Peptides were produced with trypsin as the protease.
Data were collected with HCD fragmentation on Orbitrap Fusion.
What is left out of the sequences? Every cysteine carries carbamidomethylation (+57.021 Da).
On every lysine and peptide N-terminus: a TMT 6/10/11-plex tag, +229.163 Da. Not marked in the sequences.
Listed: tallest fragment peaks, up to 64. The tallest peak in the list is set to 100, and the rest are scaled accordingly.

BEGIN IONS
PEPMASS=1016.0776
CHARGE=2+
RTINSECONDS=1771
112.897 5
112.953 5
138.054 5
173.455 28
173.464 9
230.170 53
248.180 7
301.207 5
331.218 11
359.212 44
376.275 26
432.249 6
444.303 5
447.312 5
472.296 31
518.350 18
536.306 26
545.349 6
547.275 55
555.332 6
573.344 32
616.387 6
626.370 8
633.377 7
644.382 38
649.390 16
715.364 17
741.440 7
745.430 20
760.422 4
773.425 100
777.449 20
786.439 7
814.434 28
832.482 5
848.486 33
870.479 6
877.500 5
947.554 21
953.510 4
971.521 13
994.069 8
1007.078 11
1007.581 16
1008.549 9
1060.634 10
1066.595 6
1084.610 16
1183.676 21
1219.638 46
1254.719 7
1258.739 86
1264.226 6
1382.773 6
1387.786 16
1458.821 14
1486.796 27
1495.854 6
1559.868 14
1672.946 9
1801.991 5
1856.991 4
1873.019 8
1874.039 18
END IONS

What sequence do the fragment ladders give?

The neutral mass is 2030.141 Da for the 2+ precursor at m/z 1016.0776.

y series read C-terminus first; origin at water plus a proton (19.018):
y1 376.275: +357.257 = K(+229.16)
y2 536.306: +160.031 = C(+57.02)
y3 649.390: +113.084 = L/I
y4 777.449: +128.059 = Q
y5 848.486: +71.037 = A
y6 947.554: +99.068 = V
y7 1060.634: +113.080 = L/I
y9 1258.739: +198.105 = possibly P + T (order not shown)
y10 1387.786: +129.047 = E
y11 1458.821: +71.035 = A
y12 1559.868: +101.047 = T
y13 1672.946: +113.078 = L/I
From the last y ion to the whole peptide (MH+): 358.20 = E with the terminal +229.16

Here is the b series, read from the N-terminus and starting from a proton (1.007):
b1 359.212: +358.205 = E with the terminal +229.16
b2 472.296: +113.084 = L/I
b3 573.344: +101.048 = T
b4 644.382: +71.038 = A
b5 773.425: +129.043 = E
b6 870.479: +97.054 = P
b7 971.521: +101.042 = T
b8 1084.610: +113.089 = L/I
b9 1183.676: +99.066 = V
b10 1254.719: +71.043 = A
b11 1382.773: +128.054 = Q
b12 1495.854: +113.081 = L/I
The whole peptide (MH+ - H2O) lies 517.28 above the last b ion, matching possibly C(+57.02) + K(+229.16) (order not shown)

Peptide matched to the spectrum: ELTAEPTIVAQLCK, computed mass 2030.149 Da. The ladders do not distinguish L from I.

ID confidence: firm, 99%
Peak identities: 376.275 (y1), 536.306 (y2), 649.390 (y3), 777.449 (y4), 848.486 (y5), 947.554 (y6), 1060.634 (y7), 1258.739 (y9), 1387.786 (y10), 1458.821 (y11), 1559.868 (y12), 1672.946 (y13), 359.212 (b1), 472.296 (b2), 573.344 (b3), 644.382 (b4), 773.425 (b5), 870.479 (b6), 971.521 (b7), 1084.610 (b8), 1183.676 (b9), 1254.719 (b10), 1382.773 (b11), 1495.854 (b12), 760.422 (y4-17), 555.332 (b3-18), 626.370 (b4-18), 953.510 (b7-18), 1066.595 (b8-18), 331.218 (a1), 444.303 (a2), 545.349 (a3), 616.387 (a4), 745.430 (a5), 1007.078 (parent-18^2+), 230.170 (intact tag), 1007.581 (parent-18^2+ M+1)